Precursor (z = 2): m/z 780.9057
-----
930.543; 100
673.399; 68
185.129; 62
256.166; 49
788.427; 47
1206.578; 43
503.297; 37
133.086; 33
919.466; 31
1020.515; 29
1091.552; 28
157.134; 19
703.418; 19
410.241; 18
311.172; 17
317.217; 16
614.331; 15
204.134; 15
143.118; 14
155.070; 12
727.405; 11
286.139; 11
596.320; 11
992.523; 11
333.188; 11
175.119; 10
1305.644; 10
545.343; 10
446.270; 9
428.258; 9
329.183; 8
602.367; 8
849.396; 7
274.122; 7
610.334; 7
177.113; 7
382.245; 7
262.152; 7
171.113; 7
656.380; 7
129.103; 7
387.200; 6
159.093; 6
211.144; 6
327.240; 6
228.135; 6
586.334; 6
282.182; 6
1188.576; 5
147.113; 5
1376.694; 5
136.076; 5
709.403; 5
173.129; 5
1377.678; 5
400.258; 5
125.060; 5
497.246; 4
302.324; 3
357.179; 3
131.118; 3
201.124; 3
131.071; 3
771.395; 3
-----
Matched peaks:
143.12: int(AV-CO)
157.13: a(2)
171.11: int(AV)
175.12: y(1)
185.13: b(2)
228.14: int(QV)
256.17: b(3)
262.15: y(2)
286.14: int(AVD)
333.19: y(3)
357.18: int(AAVD)
428.26: y(4)-H2O
446.27: y(4)
545.34: y(5)
673.40: y(6)
771.40: y(7)-NH3
788.43: y(7)
919.47: y(8)
1020.52: y(9)
1091.55: y(10)
1188.58: y(11)-H2O
1206.58: y(11)
1305.64: y(12)
1376.69: y(13)
Proposed peptides:
1) LAAVDATMN(deam)QVLASR, confident
Modifications: deamidation on N9
Elemental formula: C65H113N19O23S
Monoisotopic mass: 1559.7977 Da
Precursor mass error: -0.6 ppm
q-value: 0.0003
Observed mass: 1559.797 Da
Order taken from the database: L1-A2

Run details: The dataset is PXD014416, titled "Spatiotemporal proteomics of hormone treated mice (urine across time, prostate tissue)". Source species: Mus musculus. Conditions of this sample: material: prostate; treatment: untreated; time: 8 weeks. Digestion was done with trypsin. The fragmentation method was HCD, and the measurements were made on Q Exactive.